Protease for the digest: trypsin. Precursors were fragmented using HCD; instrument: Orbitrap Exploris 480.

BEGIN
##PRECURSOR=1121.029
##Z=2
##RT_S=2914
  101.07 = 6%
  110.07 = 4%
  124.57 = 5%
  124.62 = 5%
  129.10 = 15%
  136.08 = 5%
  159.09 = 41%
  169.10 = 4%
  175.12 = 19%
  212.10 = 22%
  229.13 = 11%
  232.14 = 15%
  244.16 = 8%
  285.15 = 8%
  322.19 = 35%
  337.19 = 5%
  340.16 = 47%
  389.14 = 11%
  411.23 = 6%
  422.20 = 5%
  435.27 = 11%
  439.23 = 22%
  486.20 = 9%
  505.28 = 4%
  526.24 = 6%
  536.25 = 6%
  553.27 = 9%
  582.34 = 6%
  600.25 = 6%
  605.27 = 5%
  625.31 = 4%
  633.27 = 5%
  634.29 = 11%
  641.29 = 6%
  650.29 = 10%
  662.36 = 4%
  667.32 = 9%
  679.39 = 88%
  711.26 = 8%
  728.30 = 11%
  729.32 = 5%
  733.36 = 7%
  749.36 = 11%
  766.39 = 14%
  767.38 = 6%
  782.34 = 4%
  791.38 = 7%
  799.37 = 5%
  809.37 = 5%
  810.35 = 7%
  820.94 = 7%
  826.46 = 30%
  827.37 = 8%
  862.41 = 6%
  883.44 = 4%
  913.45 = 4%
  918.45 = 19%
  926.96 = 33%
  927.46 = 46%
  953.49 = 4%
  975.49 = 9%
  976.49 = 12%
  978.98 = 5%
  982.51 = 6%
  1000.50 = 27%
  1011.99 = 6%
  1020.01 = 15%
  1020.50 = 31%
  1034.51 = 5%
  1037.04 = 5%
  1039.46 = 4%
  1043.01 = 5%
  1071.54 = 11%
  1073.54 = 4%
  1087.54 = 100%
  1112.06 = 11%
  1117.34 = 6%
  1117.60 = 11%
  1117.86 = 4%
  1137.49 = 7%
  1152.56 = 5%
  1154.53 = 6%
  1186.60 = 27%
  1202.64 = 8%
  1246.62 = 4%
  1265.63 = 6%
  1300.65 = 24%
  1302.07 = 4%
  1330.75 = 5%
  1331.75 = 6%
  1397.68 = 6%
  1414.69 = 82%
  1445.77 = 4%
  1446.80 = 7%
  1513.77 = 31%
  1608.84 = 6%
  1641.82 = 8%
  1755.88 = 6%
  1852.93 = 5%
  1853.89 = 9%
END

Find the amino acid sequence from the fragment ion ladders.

Converting the precursor at m/z 1121.029 (2+) to neutral mass gives 2240.043 Da.

y ladder as read from the C-terminus, with water plus a proton (19.018) as the base:
y1 175.12: +156.10 = R
y2 322.19: +147.07 = F
y3 435.27: +113.08 = L/I
y4 582.34: +147.07 = F
y5 679.39: +97.05 = P
y6 826.46: +147.07 = F
y 1000.50: +174.04 = a gap (could be A + C, in either order)
y 1087.54: +87.04 = S
y 1186.60: +99.06 = V
y 1300.65: +114.05 = N
y 1414.69: +114.04 = N
y 1513.77: +99.08 = V
y 1641.82: +128.05 = Q
y 1755.88: +114.06 = N
y 1852.93: +97.05 = P
Remainder from the last y ion to MH+: 388.12 = an open gap

b ladder (N-terminus first), start = proton (1.007):
b 389.14: +388.13 = an open gap
b 486.20: +97.06 = P
b 600.25: +114.05 = N
b 728.30: +128.05 = Q
b 827.37: +99.07 = V
b 1154.53: +327.16 = an open gap

Together the steps give [388.13]PNQVNNVS[174.04]FPFLFR, with each open stretch written as its mass. L is written for L/I.

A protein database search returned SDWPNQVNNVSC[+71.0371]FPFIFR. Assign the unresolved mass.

- SDW: calculated 388.138, observed 388.13
- C[+71.0371]: calculated 174.046, observed 174.04
Total: 2240.047 Da calculated, 2240.043 Da from the precursor.

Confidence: 0.90
Ion assignments: 1087.54 = y8; 679.39 = y5; 1414.69 = y11; 340.16 = int PNQ; 927.46 = y15^2+ isotope; 159.09 = W immonium; 322.19 = y2; 926.96 = y15^2+; 1513.77 = y12; 826.46 = y6; 1000.50 = y7; 1186.60 = y9; 1300.65 = y10; 212.10 = int PN; 439.23 = int PNQV; 175.12 = y1; 918.45 = y15-17^2+; 1020.01 = y16^2+; 728.30 = b6; 389.14 = b3; 435.27 = y3; 553.27 = int PNQVN; 667.32 = int PNQVNN; 486.20 = b4; 1641.82 = y13; 827.37 = b7; 711.26 = b6-17; 1137.49 = b10-17; 810.35 = b7-17; 1397.68 = y11-17; 1755.88 = y14; 600.25 = b5; 582.34 = y4; 101.07 = Q immonium; 526.24 = int WPNQ; 1154.53 = b10; 1852.93 = y15; 799.37 = a7; 809.37 = b7-18; 505.28 = int FPFI; 662.36 = y5-17